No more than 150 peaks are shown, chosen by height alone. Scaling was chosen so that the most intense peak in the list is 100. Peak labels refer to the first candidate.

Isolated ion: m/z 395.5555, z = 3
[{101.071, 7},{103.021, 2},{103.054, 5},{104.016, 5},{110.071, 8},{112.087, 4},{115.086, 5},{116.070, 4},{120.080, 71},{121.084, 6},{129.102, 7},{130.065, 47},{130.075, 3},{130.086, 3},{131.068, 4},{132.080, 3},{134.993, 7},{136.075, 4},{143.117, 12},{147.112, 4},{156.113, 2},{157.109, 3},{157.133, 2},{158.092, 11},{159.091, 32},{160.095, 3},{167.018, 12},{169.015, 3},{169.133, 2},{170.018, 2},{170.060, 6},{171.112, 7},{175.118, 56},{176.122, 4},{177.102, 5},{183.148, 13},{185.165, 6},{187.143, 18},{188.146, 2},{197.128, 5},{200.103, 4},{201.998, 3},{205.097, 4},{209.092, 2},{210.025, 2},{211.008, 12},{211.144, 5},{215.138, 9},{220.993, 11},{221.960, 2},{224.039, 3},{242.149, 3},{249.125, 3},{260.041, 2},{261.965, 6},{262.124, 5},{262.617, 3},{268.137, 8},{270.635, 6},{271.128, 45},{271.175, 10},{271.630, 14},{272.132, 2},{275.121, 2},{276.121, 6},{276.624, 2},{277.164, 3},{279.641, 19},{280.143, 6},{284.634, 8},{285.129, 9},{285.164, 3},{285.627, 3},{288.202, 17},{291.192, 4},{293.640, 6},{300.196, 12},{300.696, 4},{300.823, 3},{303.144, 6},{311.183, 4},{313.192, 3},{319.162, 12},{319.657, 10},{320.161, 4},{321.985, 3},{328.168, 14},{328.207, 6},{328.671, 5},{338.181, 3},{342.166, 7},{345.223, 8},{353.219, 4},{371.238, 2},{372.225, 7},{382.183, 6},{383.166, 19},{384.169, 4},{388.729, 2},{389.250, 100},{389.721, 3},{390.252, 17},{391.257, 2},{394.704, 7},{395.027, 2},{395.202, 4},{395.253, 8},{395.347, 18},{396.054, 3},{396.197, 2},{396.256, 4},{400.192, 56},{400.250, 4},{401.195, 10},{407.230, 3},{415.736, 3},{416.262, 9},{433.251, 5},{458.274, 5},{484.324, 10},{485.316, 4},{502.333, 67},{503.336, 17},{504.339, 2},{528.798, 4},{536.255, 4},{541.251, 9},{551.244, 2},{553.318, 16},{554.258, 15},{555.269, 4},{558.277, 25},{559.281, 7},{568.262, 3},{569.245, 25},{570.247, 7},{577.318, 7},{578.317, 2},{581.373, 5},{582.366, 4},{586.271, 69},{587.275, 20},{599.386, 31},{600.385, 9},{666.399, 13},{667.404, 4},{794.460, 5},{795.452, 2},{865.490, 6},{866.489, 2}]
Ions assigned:
175.12: y1
288.20: y2
389.25: y3
502.33: y4
599.39: y5
300.20: y5^2
528.80: y8^2
285.16: b2
400.19: b3
586.27: b4
293.64: b4^2
342.17: b5^2
157.11: y1-18
158.09: y1-17
271.18: y2-17
371.24: y3-18
372.23: y3-17
484.32: y4-18
581.37: y5-18
291.19: y5-18^2
268.14: b2-17
382.18: b3-18
383.17: b3-17
568.26: b4-18
569.25: b4-17
284.63: b4-18^2
285.13: b4-17^2
101.07: a1
558.28: a4
183.15: int(PL-28)
187.14: int(LT-28)
197.13: int(LT-18)
211.14: int(PL)
215.14: int(LT)
272.13: int(RD)
555.27: int(RDWP)
112.09: imm. R-17
159.09: imm. W
160.10: imm. W+i
176.12: y1+i
188.15: int(LT-28)+i
300.70: y5^2+i
384.17: b3-17+i
390.25: y3+i
391.26: y3+2i
401.20: b3+i
503.34: y4+i
504.34: y4+2i
559.28: a4+i
570.25: b4-17+i
587.28: b4+i
600.39: y5+i
Sequences that fit:
#1 QRDWPLTLR, probability 99%
Modifications: none; Precursor mass error: -1.3 ppm; Share of listed intensity explained: 54%; Bond coverage: 8 of 8; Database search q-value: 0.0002; Precursor neutral mass: 1183.645 Da; Residues the ladder does not order: none

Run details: Digestion: trypsin. Measurements were performed with Q Exactive HF as the instrument.